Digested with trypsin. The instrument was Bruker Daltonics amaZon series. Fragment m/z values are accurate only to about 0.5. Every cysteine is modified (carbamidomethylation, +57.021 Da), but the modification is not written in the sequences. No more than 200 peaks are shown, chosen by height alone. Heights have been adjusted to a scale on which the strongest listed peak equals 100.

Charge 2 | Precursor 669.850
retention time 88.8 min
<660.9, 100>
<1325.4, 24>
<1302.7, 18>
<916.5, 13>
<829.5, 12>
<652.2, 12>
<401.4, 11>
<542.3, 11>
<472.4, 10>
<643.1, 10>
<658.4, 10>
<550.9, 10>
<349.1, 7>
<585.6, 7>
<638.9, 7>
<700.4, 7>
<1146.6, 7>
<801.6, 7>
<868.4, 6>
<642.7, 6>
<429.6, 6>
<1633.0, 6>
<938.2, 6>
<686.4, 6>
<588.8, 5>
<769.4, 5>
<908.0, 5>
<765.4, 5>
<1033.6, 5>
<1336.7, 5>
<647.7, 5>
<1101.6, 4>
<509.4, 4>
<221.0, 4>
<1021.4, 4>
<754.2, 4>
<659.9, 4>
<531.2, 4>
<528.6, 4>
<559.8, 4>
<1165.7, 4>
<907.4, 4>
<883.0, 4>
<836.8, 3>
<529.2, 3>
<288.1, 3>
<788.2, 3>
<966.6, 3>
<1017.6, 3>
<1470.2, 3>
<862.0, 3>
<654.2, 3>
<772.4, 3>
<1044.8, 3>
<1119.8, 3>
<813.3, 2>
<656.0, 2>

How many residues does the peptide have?
12 residues in total.

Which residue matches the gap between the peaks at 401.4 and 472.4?
Observed difference: 71.0. Matching residue: alanine (A). Residue mass: 71.0.

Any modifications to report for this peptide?
No modification to report.

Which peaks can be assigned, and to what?
b2 (221.0) | y2 (288.1) | y3 (401.4) | y4 (472.4) | y9++ (509.4) | y10-H2O++ (550.9) | y10++ (559.8) | y5 (585.6) | precursor-H2O++ (660.9) | y6 (700.4) | b7 (754.2) | y7 (829.5) | y8 (916.5) | b9 (938.2) | y9 (1017.6) | b10-H2O (1033.6) | y10-NH3 (1101.6) | b11-H2O (1146.6)

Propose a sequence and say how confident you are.
YGTTSEDLALIR - high

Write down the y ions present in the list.
y2, y3, y4, y5, y6, y7, y8, y9 and y10.